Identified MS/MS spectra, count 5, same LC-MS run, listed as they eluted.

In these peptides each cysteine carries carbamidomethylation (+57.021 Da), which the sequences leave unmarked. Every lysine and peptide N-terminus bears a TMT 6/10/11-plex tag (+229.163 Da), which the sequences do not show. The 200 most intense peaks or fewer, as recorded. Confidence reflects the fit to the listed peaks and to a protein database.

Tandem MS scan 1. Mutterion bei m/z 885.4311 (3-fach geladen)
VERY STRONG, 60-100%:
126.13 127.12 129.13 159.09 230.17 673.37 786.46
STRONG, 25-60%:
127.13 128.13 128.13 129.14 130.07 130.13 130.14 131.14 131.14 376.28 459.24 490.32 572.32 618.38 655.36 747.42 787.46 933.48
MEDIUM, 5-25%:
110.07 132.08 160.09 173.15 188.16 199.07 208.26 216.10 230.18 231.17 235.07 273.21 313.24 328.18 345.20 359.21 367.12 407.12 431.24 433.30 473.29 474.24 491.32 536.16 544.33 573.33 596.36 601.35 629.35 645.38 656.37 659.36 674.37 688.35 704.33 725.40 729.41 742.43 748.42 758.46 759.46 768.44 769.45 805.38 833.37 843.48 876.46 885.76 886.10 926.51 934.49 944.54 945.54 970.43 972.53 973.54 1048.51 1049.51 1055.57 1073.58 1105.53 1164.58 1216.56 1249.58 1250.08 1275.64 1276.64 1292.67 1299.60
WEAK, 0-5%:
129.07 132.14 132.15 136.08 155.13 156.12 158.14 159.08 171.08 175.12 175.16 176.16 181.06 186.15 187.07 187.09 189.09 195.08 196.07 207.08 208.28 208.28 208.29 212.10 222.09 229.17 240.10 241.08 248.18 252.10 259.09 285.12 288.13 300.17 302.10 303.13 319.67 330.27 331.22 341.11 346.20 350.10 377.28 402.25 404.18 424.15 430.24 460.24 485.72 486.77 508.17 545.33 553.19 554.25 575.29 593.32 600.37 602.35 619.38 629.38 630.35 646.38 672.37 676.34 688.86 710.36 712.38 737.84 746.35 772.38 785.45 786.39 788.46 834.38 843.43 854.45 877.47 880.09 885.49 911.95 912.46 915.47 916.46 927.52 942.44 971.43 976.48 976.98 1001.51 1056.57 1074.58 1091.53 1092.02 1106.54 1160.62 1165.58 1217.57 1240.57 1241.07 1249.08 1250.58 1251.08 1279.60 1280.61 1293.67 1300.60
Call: EDTEEHHLRDYFEQYGK
Match probability: 0.90
Competing matches: none close
Matched intensity: 42%; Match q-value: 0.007; Neutral mass: 2653.271 Da
Interpreted peaks: H immonium at 110.07, reporter at 126.13, reporter at 127.12, reporter at 127.13, reporter at 128.13, reporter at 128.13, reporter at 129.13, reporter at 129.14, reporter at 130.13, reporter at 130.14, reporter at 131.14, reporter at 131.14, reporter+i at 132.14, reporter+i at 132.15, Y immonium at 136.08, intact tag at 230.17, intact tag+i at 231.17, a1 at 331.22, b1 at 359.21, y1 at 376.28, y1+i at 377.28, y2 at 433.30, b2 at 474.24, b6²⁺ at 485.72, b7²⁺ at 554.25, b3 at 575.29, y3 at 596.36, a4 at 676.34, b4 at 704.33, b10-NH3²⁺ at 737.84, b10²⁺ at 746.35, a5 at 805.38, b5 at 833.37, b5+i at 834.38, a6 at 942.44, b6 at 970.43, b6+i at 971.43

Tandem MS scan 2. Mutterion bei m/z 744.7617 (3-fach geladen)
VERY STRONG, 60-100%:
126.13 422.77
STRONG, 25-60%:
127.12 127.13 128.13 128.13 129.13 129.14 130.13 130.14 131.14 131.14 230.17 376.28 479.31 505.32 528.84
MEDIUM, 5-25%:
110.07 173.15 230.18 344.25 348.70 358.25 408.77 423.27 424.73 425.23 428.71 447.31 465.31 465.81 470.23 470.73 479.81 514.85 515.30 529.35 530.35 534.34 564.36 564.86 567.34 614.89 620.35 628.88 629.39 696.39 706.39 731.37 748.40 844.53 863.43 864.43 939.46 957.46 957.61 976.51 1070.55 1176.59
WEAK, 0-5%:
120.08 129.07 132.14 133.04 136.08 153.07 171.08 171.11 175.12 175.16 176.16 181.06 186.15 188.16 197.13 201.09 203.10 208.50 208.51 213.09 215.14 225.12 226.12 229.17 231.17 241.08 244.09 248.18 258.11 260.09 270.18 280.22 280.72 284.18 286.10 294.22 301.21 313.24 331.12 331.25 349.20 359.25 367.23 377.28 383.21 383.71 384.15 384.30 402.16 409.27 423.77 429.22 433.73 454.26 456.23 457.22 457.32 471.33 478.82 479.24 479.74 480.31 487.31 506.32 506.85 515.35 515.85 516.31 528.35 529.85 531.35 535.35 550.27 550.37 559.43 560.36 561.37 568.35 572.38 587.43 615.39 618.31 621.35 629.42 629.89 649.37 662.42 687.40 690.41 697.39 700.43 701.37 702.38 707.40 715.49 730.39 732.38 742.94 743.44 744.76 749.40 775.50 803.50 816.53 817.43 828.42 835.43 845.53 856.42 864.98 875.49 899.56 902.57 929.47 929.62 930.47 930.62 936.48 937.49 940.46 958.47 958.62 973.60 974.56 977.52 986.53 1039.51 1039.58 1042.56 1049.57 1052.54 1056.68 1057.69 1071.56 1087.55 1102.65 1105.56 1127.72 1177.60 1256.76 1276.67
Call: KQELVAELDQDEK
Match probability: 0.99
Competing matches: none close
Matched intensity: 66%; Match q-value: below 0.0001; Neutral mass: 2231.263 Da
Interpreted peaks: reporter at 126.13, reporter at 127.12, reporter at 127.13, reporter at 128.13, reporter at 128.13, reporter at 129.13, reporter at 129.14, reporter at 130.13, reporter at 130.14, reporter at 131.14, reporter at 131.14, reporter+i at 132.14, VA internal at 171.11, AE internal at 201.09, intact tag at 230.17, intact tag+i at 231.17, DQ internal at 244.09, QE internal at 258.11, b1²⁺ at 294.22, b2²⁺ at 358.25, y1 at 376.28, y1+i at 377.28, b3²⁺ at 422.77, b3²⁺+i at 423.27, b3²⁺+2i at 423.77, b4²⁺ at 479.31, b4²⁺+i at 479.81, b4²⁺+2i at 480.31, y2-H2O at 487.31, y2 at 505.32, y2+i at 506.32, b5²⁺ at 528.84, b5²⁺+i at 529.35, b5²⁺+2i at 529.85, a1 at 559.43, b6²⁺ at 564.36, b6²⁺+i at 564.86, b1 at 587.43, y3 at 620.35, y3+i at 621.35, b7²⁺ at 628.88, b7²⁺+i at 629.39, b7²⁺+2i at 629.89, b2 at 715.49, y4-H2O at 730.39, y4-NH3 at 731.37, y4-NH3+i at 732.38, b9²⁺ at 742.94, b9²⁺+i at 743.44, parent³⁺ at 744.76, y4 at 748.40, y4+i at 749.40, a3 at 816.53, b3 at 844.53, b3+i at 845.53, y5 at 863.43, y5+i at 864.43, a4 at 929.62, a4+i at 930.62, b4 at 957.61, b4+i at 958.62, y6 at 976.51, y6+i at 977.52, b5 at 1056.68, b5+i at 1057.69, y7-H2O at 1087.55, y7 at 1105.56, b6 at 1127.72, y8 at 1176.59, y8+i at 1177.60, b7 at 1256.76
Probably mixed in: HSLECTLILTEGDSAK/3 at m/z 744.74, with y2 at 447.31, b2 at 454.26, y3 at 534.34, b3 at 567.34, y4 at 649.37, b4 at 696.39, y5 at 706.39, y6 at 835.43, b5 at 856.42, y7 at 936.48, b6 at 957.46, y8 at 1049.57, b7 at 1070.55

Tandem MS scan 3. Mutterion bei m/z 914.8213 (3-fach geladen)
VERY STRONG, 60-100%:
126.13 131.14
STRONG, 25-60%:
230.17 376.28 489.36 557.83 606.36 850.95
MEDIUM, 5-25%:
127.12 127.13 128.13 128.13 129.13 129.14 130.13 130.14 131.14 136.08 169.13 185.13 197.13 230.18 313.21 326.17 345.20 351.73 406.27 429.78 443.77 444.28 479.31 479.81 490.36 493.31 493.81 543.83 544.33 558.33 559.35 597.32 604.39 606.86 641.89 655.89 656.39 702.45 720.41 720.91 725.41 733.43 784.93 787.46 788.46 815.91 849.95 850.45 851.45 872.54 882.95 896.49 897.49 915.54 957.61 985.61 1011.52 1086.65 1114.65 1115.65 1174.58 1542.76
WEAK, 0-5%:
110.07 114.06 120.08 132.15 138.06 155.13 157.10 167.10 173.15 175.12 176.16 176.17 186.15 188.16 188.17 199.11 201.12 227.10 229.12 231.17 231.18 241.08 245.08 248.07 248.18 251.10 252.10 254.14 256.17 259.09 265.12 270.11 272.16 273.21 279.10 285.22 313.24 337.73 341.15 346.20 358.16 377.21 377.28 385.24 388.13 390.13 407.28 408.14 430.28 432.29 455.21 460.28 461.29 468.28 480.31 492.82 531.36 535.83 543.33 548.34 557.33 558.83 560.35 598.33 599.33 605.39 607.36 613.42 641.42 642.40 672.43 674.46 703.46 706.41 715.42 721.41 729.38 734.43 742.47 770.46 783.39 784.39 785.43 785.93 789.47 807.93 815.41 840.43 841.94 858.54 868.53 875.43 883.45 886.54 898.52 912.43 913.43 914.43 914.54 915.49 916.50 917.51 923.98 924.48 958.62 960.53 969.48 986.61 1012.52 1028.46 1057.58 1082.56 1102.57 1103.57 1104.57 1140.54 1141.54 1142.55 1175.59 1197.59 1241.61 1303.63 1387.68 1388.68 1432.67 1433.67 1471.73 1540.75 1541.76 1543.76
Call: DKPSVEPVEEYDYEDLK
Match probability: 0.99
Competing matches: none close
Matched intensity: 65%; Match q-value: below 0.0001; Neutral mass: 2741.442 Da
Interpreted peaks: reporter at 126.13, reporter at 127.12, reporter at 127.13, reporter at 128.13, reporter at 128.13, reporter at 129.13, reporter at 129.14, reporter at 130.13, reporter at 130.14, reporter at 131.14, reporter at 131.14, reporter+i at 132.15, Y immonium at 136.08, PV-CO internal at 169.13, PV internal at 197.13, EP-CO internal at 199.11, VE-CO internal at 201.12, EP internal at 227.10, VE internal at 229.12, intact tag at 230.17, intact tag+i at 231.17, EE-H2O internal at 241.08, ED internal at 245.08, YD-CO internal at 251.10, EE internal at 259.09, YD internal at 279.10, VEP internal at 326.17, b1 at 345.20, b1+i at 346.20, b2²⁺ at 351.73, VEE internal at 358.16, y1 at 376.28, y1+i at 377.28, EYD-H2O internal at 390.13, EYD internal at 408.14, b4²⁺ at 443.77, b4²⁺+i at 444.28, EPVE internal at 455.21, y2 at 489.36, y2+i at 490.36, b5²⁺ at 493.31, b5²⁺+i at 493.81, b6²⁺ at 557.83, b6²⁺+i at 558.33, b6²⁺+2i at 558.83, y3 at 604.39, y3+i at 605.39, b7²⁺ at 606.36, b7²⁺+i at 606.86, b7²⁺+2i at 607.36, KPSV internal at 641.42, b8²⁺ at 655.89, b8²⁺+i at 656.39, a2 at 674.46, b2 at 702.45, b2+i at 703.46, y4-H2O at 715.42, b9²⁺ at 720.41, b9²⁺+i at 720.91, b9²⁺+2i at 721.41, y4 at 733.43, y4+i at 734.43, b10²⁺ at 784.93, b10²⁺+i at 785.43, b10²⁺+2i at 785.93, a4 at 858.54, b4-H2O at 868.53, b4 at 886.54, y5 at 896.49, y5+i at 897.49, b12²⁺ at 923.98, b12²⁺+i at 924.48, a5 at 957.61, a5+i at 958.62, b5 at 985.61, b5+i at 986.61, y6 at 1011.52, y6+i at 1012.52, a6 at 1086.65, b6 at 1114.65, b6+i at 1115.65, y7 at 1174.58, y7+i at 1175.59, y8 at 1303.63, y9 at 1432.67, y9+i at 1433.67

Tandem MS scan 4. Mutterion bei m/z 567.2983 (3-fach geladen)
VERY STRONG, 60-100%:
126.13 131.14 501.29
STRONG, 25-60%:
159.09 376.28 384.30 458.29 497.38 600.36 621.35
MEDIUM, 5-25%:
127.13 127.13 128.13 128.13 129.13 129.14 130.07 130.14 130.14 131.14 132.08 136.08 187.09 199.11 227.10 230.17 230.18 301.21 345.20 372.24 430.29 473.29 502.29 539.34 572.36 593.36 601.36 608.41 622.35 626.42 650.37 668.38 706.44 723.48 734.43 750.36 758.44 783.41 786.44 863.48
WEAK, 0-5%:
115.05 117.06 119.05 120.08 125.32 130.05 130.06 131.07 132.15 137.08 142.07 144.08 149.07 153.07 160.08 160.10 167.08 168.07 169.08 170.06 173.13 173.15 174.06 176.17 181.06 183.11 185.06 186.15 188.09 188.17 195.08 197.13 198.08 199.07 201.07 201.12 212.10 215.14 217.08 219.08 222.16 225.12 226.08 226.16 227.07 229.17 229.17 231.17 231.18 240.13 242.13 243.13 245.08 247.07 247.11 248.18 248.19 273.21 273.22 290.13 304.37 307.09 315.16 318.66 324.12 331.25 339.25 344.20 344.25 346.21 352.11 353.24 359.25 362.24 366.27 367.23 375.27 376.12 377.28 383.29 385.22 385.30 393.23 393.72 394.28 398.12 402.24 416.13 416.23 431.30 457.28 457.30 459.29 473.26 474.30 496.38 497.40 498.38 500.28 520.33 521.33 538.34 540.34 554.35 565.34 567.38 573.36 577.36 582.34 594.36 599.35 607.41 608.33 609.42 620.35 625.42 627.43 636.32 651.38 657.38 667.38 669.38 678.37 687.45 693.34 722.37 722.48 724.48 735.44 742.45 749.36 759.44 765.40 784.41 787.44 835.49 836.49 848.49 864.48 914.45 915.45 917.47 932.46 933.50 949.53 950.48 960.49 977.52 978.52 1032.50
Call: AAEVWMDEYK
Match probability: 0.99
Competing matches: none close
Matched intensity: 54%; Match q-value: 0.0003; Neutral mass: 1698.873 Da
Interpreted peaks: reporter at 126.13, reporter at 127.13, reporter at 127.13, reporter at 128.13, reporter at 128.13, reporter at 129.13, reporter at 129.14, reporter at 130.14, reporter at 130.14, reporter at 131.14, reporter at 131.14, reporter+i at 132.15, Y immonium at 136.08, Y immonium+i at 137.08, W immonium at 159.09, W immonium+i at 160.10, intact tag at 230.17, intact tag+i at 231.17, a1 at 273.21, b1 at 301.21, a2 at 344.25, y1-NH3 at 359.25, b2 at 372.24, MDE internal at 376.12, y1 at 376.28, y1+i at 377.28, a3 at 473.29, a3+i at 474.30, b3 at 501.29, b3+i at 502.29, y2-H2O at 521.33, y2 at 539.34, y2+i at 540.34, a4 at 572.36, a4+i at 573.36, b4-H2O at 582.34, b4 at 600.36, b4+i at 601.36, y3-H2O at 650.37, y3-H2O+i at 651.38, y3 at 668.38, y3+i at 669.38, a5 at 758.44, a5+i at 759.44, y4-H2O at 765.40, y4 at 783.41, y4+i at 784.41, b5 at 786.44, b5+i at 787.44, y5 at 914.45, y5+i at 915.45, b6 at 917.47, b7 at 1032.50

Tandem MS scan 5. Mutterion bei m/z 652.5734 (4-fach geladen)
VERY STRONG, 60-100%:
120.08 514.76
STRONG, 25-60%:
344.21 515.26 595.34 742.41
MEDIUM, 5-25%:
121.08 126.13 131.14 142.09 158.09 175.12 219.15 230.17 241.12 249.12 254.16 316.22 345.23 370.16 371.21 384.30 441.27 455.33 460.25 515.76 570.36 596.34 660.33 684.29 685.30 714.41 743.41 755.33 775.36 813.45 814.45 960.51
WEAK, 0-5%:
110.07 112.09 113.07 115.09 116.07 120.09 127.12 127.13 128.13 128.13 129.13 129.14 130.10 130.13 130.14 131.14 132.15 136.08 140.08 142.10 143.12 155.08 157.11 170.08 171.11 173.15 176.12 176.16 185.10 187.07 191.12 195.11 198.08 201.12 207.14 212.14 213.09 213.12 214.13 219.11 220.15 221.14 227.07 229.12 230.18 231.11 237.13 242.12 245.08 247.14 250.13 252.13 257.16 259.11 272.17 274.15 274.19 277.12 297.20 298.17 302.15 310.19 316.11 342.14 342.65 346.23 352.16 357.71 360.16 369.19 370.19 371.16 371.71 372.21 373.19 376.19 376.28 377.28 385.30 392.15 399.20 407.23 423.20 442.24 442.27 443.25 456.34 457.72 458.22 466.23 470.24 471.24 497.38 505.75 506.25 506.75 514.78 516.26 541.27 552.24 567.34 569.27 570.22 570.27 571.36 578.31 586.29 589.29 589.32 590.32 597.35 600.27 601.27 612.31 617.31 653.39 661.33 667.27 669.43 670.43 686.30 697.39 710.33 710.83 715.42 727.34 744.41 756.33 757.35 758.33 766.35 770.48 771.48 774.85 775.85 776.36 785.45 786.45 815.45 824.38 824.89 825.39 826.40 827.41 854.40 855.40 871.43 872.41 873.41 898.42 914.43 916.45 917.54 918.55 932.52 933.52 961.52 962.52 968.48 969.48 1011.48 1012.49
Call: NPPGFAFVEFEDPRDAEDAVR
Match probability: 0.99
Competing matches: none close
Matched intensity: 77%; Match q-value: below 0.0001; Neutral mass: 2606.264 Da
Interpreted peaks: R-NH3 immonium at 112.09, F immonium at 120.08, F immonium+i at 121.08, reporter at 126.13, reporter at 127.12, reporter at 127.13, reporter at 128.13, reporter at 128.13, reporter at 129.13, reporter at 129.14, reporter at 130.13, reporter at 130.14, reporter at 131.14, reporter at 131.14, reporter+i at 132.15, AV-CO internal at 143.12, PG internal at 155.08, y1-H2O at 157.11, y1-NH3 at 158.09, AV internal at 171.11, y1 at 175.12, y1+i at 176.12, DA internal at 187.07, FA-CO internal at 191.12, PP internal at 195.11, VE-CO internal at 201.12, DP internal at 213.09, FA internal at 219.11, FV-CO internal at 219.15, FV-CO internal+i at 220.15, ED-H2O internal at 227.07, VE internal at 229.12, intact tag at 230.17, ED internal at 245.08, FV internal at 247.14, EF-CO internal at 249.12, EF-CO internal+i at 250.13, PPG internal at 252.13, PR internal at 254.16, y2-NH3 at 257.16, EF-H2O internal at 259.11, y2 at 274.19, EF internal at 277.12, PGF internal at 302.15, DAE internal at 316.11, a1 at 316.22, b1 at 344.21, y3 at 345.23, y3+i at 346.23, DPR internal at 369.19, DPR internal+i at 370.19, PGFA internal at 373.19, FVE internal at 376.19, FED internal at 392.15, PPGF internal at 399.20, b2 at 441.27, y4-H2O at 442.24, b2+i at 442.27, y4-H2O+i at 443.25, y8-NH3²⁺ at 457.72, y8-NH3²⁺+i at 458.22, y4 at 460.25, y8²⁺ at 466.23, PPGFA internal at 470.24, PPGFA internal+i at 471.24, y9-H2O²⁺ at 505.75, y9-NH3²⁺ at 506.25, y9-NH3²⁺+i at 506.75, y9²⁺ at 514.76, y9²⁺+i at 515.26, y9²⁺+2i at 515.76, y9²⁺+3i at 516.26, a4 at 567.34, PRDAE internal at 569.27, PRDAE internal+i at 570.27, b4-NH3 at 578.31, y5 at 589.29, b4 at 595.34, b4+i at 596.34, b4+2i at 597.35, PPGFAF internal at 617.31, y6 at 660.33, y6+i at 661.33, PRDAED internal at 684.29, PRDAED internal+i at 685.30, PRDAED internal+2i at 686.30, y12²⁺ at 710.33, y12²⁺+i at 710.83, a5 at 714.41, a5+i at 715.42, b5 at 742.41, b5+i at 743.41, b5+2i at 744.41, y7-NH3 at 758.33, y13²⁺ at 774.85, y7 at 775.36, y7+i at 776.36, a6 at 785.45, a6+i at 786.45, b6 at 813.45, b6+i at 814.45, b6+2i at 815.45, y14²⁺ at 824.38, y14²⁺+i at 824.89, y14²⁺+2i at 825.39, y8-NH3 at 914.43, a7 at 932.52, a7+i at 933.52, b7 at 960.51, b7+i at 961.52, b7+2i at 962.52, y9-NH3 at 1011.48, y9-NH3+i at 1012.49

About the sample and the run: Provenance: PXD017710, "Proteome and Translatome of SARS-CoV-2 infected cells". Origin (species): Homo sapiens. Experimental condition: run type: fraction series; material: cells; fraction: 3. Protein cleavage by trypsin. Mass spectrometer: Q Exactive HF. Fragmentation method: HCD.